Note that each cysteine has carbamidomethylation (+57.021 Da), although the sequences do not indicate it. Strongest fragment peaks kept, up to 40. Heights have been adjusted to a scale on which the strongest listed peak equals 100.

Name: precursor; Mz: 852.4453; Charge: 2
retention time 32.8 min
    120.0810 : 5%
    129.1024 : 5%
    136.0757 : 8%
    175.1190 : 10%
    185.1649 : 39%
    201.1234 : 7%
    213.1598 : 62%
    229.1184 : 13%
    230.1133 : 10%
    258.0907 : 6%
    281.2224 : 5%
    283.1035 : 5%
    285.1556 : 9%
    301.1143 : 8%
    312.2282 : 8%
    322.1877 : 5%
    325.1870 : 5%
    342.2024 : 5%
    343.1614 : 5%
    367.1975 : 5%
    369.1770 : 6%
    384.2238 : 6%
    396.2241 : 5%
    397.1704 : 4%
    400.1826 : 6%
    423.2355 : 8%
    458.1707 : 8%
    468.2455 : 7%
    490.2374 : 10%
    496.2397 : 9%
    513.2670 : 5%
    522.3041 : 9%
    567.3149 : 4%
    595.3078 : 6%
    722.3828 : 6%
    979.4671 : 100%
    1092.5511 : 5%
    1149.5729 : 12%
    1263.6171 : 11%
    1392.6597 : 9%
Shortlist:
#1 VLVENGLPCAEVTFR, 0.99
Mods: only the fixed ones; Mass error: +2.8 ppm; Intensity explained: 82%; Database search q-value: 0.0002; Order not fixed by the main ion series: V1-L2, P8-C9, A10-E11
Ion assignments:
- y1, 175.12
- y2, 322.19
- y3, 423.24
- y4, 522.30
- y6, 722.38
- y8, 979.47
- y8 2+, 490.24
- y9, 1092.55
- y10, 1149.57
- y11, 1263.62
- y12, 1392.66
- b2, 213.16
- b3, 312.23
- b6-NH3, 595.31
- a2, 185.16
- int(VT), 201.12
- int(VE), 229.12
- int(PC), 258.09
- int(ENG-H2O), 283.10
- int(NGL), 285.16
- int(ENG), 301.11
- int(LVE), 342.20
- int(VEN), 343.16
- int(VENG), 400.18
- int(PCAE), 458.17
- imm F, 120.08

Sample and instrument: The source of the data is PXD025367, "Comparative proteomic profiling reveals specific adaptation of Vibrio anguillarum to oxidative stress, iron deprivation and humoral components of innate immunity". The sample was taken from Vibrio anguillarum. Protease used: trypsin. The measurements used Q Exactive as the mass spectrometer and HCD for fragmentation.